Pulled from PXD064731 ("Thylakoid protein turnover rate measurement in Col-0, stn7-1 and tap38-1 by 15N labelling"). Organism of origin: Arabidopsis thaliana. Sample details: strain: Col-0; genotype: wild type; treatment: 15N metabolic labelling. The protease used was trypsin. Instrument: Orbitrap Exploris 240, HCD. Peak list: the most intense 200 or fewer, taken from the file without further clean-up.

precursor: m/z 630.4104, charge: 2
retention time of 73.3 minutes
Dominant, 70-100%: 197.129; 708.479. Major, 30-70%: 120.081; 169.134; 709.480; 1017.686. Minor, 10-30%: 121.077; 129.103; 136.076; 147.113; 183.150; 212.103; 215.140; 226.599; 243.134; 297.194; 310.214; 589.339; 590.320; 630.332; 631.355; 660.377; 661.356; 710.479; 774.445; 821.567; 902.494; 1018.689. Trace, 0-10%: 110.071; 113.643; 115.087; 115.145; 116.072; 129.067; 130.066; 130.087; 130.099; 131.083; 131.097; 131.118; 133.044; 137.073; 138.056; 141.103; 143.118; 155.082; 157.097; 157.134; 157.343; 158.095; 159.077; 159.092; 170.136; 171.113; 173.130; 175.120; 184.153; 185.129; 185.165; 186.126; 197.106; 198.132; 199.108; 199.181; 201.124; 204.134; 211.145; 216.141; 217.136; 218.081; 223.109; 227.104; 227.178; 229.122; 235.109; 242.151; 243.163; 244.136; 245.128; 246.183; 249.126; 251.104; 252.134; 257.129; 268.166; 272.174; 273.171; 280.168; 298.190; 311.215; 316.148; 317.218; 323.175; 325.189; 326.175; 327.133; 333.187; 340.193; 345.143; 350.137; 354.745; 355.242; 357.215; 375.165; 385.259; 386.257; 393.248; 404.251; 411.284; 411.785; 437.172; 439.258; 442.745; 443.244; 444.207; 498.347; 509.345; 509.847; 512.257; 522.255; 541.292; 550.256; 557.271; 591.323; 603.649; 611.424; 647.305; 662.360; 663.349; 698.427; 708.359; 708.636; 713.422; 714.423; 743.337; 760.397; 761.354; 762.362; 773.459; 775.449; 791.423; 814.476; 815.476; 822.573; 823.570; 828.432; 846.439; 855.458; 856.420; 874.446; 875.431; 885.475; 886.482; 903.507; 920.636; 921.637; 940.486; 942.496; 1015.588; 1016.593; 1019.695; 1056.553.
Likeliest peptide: IEPVIPLLIPR
How sure: 99%
PTMs: none
Formula: C61H106N14O14
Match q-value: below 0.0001
Order not fixed by the main ion series: I1-E2
Matched peaks:
175.120: y(1)
272.174: y(2)
385.259: y(3)
498.347: y(4)
611.424: y(5)
708.479: y(6)
354.745: y(6)^2+
821.567: y(7)
411.284: y(7)^2+
920.636: y(8)
1017.686: y(9)
509.345: y(9)^2+
243.134: b(2)
340.193: b(3)
439.258: b(4)
158.095: y(1)-NH3
215.140: a(2)
310.214: internal PVI
326.175: internal EPV
216.141: a(2) M+1
244.136: b(2) M+1
311.215: internal PVI M+1
411.785: y(7)^2+ M+1
709.480: y(6) M+1
710.479: y(6) M+2
822.573: y(7) M+1
823.570: y(7) M+2
921.637: y(8) M+1
1018.689: y(9) M+1
1019.695: y(9) M+2